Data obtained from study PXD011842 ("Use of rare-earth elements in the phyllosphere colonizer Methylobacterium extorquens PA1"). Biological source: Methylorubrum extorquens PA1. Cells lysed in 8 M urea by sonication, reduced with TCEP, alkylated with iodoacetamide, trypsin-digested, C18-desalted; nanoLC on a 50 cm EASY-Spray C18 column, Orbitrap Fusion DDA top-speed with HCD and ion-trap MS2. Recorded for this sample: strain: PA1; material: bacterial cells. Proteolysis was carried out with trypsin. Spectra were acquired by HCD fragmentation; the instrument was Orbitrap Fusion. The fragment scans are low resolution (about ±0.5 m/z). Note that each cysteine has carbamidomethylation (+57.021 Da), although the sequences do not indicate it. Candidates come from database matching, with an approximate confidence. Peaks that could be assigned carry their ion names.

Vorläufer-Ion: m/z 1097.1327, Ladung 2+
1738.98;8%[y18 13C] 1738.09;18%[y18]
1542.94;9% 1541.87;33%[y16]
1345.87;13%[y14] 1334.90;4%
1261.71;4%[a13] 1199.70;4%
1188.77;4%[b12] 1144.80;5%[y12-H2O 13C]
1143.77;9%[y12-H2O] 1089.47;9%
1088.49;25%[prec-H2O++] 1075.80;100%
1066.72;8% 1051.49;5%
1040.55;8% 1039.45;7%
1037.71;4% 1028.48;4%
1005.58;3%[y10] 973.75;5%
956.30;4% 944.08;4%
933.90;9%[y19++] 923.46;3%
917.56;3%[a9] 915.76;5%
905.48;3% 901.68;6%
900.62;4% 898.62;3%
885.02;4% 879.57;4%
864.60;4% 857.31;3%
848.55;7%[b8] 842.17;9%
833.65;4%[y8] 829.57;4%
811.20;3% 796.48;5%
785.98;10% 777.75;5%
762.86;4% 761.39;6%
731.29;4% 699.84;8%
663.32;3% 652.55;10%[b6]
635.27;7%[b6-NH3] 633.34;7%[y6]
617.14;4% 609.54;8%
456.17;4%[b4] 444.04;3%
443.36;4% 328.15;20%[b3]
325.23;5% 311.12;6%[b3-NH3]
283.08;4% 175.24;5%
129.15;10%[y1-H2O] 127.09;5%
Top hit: [Carbamyl]-VGKKPVPVPSGVTATVTGQTVK, very low
Observed mass: 2192.251 Da